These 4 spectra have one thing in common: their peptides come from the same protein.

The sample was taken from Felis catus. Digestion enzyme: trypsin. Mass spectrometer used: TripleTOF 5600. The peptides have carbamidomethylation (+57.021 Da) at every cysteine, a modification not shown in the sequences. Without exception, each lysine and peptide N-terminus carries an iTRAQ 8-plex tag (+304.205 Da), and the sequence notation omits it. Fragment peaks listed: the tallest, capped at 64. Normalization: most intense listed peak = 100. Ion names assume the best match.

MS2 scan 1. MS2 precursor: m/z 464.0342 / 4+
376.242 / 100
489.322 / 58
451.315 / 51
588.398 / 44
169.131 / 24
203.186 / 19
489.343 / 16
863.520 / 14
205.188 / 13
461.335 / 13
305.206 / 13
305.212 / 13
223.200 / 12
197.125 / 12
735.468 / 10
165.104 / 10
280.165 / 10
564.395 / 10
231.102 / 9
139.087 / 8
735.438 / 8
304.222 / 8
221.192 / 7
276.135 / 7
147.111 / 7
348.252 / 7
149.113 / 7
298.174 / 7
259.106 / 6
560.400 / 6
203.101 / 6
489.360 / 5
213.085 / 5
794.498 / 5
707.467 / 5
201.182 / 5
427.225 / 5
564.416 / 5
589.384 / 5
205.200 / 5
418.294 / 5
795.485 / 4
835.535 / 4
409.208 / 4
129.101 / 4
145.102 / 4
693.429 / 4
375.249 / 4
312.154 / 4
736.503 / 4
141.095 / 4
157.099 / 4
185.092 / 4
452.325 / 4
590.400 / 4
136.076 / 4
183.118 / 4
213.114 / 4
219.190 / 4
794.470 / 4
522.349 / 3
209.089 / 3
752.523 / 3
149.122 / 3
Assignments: internal PV-CO 169.131, internal PV 197.125, internal PVT-H2O 280.165, internal PVT 298.174, tag ion 305.212, a1 348.252, b1 376.242, y1 451.315, a2 461.335, b2 489.343, a3 560.400, y2 564.395, b3 588.398, y3 693.429, a4 707.467, b4 735.468, y4 794.498, b5 863.520
Putative peptide: ALVFQPVTELK 0.99

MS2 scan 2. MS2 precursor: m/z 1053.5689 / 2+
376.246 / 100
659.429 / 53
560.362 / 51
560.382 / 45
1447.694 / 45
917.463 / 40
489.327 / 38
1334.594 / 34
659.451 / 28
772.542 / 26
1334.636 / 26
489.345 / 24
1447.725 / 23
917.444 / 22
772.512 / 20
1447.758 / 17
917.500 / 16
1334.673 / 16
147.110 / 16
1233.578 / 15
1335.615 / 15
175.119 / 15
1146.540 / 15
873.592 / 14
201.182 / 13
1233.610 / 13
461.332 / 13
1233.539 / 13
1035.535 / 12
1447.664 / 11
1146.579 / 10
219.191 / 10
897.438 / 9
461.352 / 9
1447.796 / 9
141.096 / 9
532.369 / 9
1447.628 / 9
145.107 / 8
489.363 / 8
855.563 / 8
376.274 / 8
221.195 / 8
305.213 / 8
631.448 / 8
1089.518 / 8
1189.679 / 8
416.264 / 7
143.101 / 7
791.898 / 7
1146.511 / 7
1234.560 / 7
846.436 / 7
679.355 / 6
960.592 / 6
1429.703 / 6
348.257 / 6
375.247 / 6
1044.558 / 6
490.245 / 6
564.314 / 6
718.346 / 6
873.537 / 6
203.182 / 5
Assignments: y1 175.119, tag ion 305.213, a1 348.257, b1 376.246, y4 416.264, a2 461.332, b2 489.327, a3 532.369, b3 560.362, a4 631.448, b4 659.429, b5 772.512, y8 846.436, b6-H2O 855.563, y9 917.463, b7 960.592, precursor-H2O²⁺ 1044.558, y11 1089.518, y12 1146.540, b10 1189.679, y13 1233.578, y14 1334.594, y15-H2O 1429.703, y15 1447.694
Putative peptide: AIAVLTSGGDAQGMNAAVR 0.99

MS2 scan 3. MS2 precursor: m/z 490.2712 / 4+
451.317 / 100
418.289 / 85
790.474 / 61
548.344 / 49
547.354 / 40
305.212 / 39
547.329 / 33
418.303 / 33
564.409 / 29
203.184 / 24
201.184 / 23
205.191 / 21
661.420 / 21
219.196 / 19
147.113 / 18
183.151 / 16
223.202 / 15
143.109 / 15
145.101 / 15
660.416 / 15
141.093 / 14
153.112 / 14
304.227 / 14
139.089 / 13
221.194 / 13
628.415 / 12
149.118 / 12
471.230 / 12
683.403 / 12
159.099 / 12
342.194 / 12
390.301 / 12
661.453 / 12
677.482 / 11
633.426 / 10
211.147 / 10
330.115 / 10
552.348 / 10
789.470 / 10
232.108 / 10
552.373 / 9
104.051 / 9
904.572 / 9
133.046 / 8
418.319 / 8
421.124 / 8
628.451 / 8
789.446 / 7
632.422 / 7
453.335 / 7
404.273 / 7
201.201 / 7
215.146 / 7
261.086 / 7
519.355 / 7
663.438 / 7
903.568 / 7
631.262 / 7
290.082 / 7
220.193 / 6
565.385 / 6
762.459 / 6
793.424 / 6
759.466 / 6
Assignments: imm M 104.051, tag ion 305.212, a1 390.301, b1 418.303, y1 451.317, y2 552.373, y3 683.403, b4 759.466
Putative peptide: LPLMECVQMTK 0.98

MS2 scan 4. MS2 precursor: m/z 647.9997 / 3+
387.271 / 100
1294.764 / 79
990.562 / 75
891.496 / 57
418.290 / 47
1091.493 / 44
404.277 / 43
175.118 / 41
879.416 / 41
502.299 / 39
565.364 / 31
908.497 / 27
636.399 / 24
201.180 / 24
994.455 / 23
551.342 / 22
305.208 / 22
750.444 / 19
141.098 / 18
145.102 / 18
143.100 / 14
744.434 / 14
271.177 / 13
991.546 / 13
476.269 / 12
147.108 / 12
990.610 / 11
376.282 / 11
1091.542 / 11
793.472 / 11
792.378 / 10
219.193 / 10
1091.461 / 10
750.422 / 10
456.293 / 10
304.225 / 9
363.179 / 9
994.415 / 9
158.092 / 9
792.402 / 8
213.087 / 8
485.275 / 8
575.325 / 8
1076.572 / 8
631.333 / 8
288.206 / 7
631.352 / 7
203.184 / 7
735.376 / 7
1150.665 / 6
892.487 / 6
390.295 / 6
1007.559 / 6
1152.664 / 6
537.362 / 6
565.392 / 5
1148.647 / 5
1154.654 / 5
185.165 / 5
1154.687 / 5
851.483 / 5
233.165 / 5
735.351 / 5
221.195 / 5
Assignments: y1-NH3 158.092, y1 175.118, y3 363.179, a1 390.295, b1 418.290, y4 476.269, a2 537.362, b2 565.364, y5 575.325, b3 636.399, y6 735.376, b4 750.444, y7 792.378, b5 851.483, y8 879.416, y9 994.455, y10 1091.493
Putative peptide: IFANTPDSGCVLGMR 0.99

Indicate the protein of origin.
ATP-dependent 6-phosphofructokinase (PFKM, A0ABI8AH60).

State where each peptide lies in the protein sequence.
AIAVLTSGGDAQGMNAAVR (94-112), LPLMECVQMTK (423-433), IFANTPDSGCVLGMR (779-793), ALVFQPVTELK (796-806).

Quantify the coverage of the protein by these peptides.
The coverage comes to 56 of 859 residues, or 7%.